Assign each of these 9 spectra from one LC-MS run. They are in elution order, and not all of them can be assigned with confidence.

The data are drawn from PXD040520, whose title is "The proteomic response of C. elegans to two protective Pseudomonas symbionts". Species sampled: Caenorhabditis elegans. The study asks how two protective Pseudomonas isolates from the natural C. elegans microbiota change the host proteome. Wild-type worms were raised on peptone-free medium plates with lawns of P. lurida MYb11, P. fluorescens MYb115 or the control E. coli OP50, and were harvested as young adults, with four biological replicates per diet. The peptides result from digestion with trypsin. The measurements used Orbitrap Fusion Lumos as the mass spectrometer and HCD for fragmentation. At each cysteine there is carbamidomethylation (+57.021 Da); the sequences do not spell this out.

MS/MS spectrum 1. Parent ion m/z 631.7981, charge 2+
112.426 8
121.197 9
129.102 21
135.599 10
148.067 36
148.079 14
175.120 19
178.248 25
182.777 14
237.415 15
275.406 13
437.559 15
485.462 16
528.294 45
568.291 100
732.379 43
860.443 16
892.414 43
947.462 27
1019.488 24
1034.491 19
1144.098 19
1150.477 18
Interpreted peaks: 528.294 [y4]; 732.379 [y6]; 947.462 [y8]; 1034.491 [y9]; 175.120 [y1]; 860.443 [y7]
Suggested sequence: NNSSQGFPQQR
P(correct): 95%
Other contenders: none
Cleavages seen: 6 of 10
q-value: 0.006
Precursor neutral mass: 1261.582 Da
Stretches of unproven order: G6-F7, P8-Q10

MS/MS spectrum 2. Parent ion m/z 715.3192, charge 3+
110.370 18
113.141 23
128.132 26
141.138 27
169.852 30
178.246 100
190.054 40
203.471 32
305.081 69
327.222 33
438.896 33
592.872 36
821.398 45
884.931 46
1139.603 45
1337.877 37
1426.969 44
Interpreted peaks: none made
Suggested sequence: unidentified
Precursor neutral mass: 2142.936 Da

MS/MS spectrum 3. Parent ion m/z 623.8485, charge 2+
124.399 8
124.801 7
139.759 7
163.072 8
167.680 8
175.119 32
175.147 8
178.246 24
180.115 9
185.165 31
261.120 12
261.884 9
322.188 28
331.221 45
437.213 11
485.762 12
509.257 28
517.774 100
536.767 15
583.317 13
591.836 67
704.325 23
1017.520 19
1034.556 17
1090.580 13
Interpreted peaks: none made
Suggested sequence: unassigned
Precursor neutral mass: 1245.682 Da

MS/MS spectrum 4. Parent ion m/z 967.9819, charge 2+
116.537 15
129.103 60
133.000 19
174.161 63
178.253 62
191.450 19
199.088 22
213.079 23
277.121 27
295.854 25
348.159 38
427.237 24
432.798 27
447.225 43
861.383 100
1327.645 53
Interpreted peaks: 861.383 [y7]; 129.103 [y1-18]; 447.225 [b4]; 348.159 [b3]; 277.121 [b2]
Suggested sequence: FEAVVVTNTIPQDENMK
P(correct): 85%
Other contenders: none
Cleavages seen: 4 of 16
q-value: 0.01
Precursor neutral mass: 1933.949 Da
Stretches of unproven order: F1-E2, V5-I10, P11-K17

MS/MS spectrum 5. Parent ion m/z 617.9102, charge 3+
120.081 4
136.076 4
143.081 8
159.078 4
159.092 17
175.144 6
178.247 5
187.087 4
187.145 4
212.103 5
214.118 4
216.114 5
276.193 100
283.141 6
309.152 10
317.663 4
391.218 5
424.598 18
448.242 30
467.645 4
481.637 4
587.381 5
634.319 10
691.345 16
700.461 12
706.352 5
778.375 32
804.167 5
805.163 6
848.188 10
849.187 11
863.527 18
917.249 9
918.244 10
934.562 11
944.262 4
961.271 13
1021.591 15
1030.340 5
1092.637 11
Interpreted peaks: none made
Suggested sequence: unassigned
Precursor neutral mass: 1850.709 Da

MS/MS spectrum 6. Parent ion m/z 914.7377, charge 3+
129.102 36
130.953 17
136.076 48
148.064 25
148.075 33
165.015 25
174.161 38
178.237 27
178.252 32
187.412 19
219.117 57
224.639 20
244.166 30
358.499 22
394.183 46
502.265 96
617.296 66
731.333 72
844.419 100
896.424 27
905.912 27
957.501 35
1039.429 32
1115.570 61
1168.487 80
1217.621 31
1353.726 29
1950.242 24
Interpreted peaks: none made
Suggested sequence: no reliable match
Precursor neutral mass: 2741.191 Da

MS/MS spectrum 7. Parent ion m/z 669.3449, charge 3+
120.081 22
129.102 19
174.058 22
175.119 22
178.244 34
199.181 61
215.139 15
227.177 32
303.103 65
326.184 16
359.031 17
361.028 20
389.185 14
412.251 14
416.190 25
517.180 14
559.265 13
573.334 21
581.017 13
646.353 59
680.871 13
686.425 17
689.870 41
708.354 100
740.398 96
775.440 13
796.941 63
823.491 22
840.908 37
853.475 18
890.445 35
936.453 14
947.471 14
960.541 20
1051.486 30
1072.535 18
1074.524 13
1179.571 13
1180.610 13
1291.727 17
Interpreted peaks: 708.354 [y5]; 199.181 [a2]; 689.870 [b13-17^2]; 840.908 [y14^2]; 890.445 [y15^2]; 227.177 [b2]; 1051.486 [y8]; 175.119 [y1]; 936.453 [y7]; 1179.571 [y9]
Suggested sequence: ILVDGTDLKDIDPSYWR
P(correct): 90%
Other contenders: none
Cleavages seen: 7 of 16
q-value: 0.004
Precursor neutral mass: 2005.013 Da
Stretches of unproven order: D4-L8, I11-D12, P13-W16

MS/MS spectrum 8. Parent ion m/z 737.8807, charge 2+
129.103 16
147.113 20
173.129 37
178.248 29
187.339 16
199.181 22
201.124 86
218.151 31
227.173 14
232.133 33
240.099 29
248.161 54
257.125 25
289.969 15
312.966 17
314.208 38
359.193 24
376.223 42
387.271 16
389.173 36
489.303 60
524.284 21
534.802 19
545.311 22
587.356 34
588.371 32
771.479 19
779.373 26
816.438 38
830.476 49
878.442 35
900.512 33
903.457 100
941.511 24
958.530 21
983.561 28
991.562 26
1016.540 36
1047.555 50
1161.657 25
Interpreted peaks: none made
Suggested sequence: unknown
Precursor neutral mass: 1473.747 Da

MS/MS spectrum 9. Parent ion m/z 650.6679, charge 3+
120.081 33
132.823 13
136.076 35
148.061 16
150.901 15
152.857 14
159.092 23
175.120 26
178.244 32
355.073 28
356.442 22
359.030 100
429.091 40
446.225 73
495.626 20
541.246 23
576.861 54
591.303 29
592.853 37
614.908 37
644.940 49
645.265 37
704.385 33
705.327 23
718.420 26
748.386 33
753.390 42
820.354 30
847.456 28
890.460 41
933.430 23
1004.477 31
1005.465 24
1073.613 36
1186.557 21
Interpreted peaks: 446.225 [y4]; 136.076 [imm(Y)]; 748.386 [b7]; 1004.477 [y9]; 820.354 [y7]; 847.456 [b8]; 933.430 [y8]; 705.327 [y6]
Suggested sequence: SGLYEVVVVALDMQPSDK
P(correct): 90%
Other contenders: none
Cleavages seen: 7 of 17
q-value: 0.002
Precursor neutral mass: 1948.982 Da
Stretches of unproven order: S1-V7, M13-Q14, P15-K18